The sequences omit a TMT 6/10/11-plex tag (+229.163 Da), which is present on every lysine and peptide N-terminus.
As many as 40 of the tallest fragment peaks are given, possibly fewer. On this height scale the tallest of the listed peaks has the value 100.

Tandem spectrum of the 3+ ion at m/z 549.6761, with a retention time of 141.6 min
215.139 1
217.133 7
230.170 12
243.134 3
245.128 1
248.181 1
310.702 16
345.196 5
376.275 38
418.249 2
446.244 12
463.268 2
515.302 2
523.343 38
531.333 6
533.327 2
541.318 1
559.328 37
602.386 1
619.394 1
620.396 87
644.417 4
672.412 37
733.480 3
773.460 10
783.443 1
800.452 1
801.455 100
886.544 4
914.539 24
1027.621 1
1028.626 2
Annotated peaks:
y1 +K 376.275
y2 +F 523.343
y3 +P 620.396
y3^2 310.702
y4 +L 733.480
b1 +D 345.196
b2 +T 446.244
b3 +L 559.328
b4 +L 672.412
b5 +E 801.455
b6 +L 914.539
b7 +L 1027.621
y3-H2O 602.386
b3-H2O 541.318
b5-H2O 783.443
a2 418.249
a3 531.333
a4 644.417
a5 773.460
a6 886.544
internal TL 215.139
internal PF-CO 217.133
internal LE 243.134
internal PF 245.128
whole tag 230.170
Sequence: DTLLELLPFK - 0.99
Molecular formula: C73[13C]8H133N13[15N]2O20
Matched intensity: 98%
Cleavages seen: 9 of 9
Observed mass: 1646.006 Da
Order not shown by the fragments: none

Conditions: Source organism: Drosophila melanogaster. The sample: run type: fraction series; strain: w1118; material: thorax (skeletal muscle), male; mixed conditions: age 1 week and 8 weeks; fraction: 8. Enzymatic digestion was performed using trypsin. Instrument: Orbitrap Fusion; fragmentation: HCD.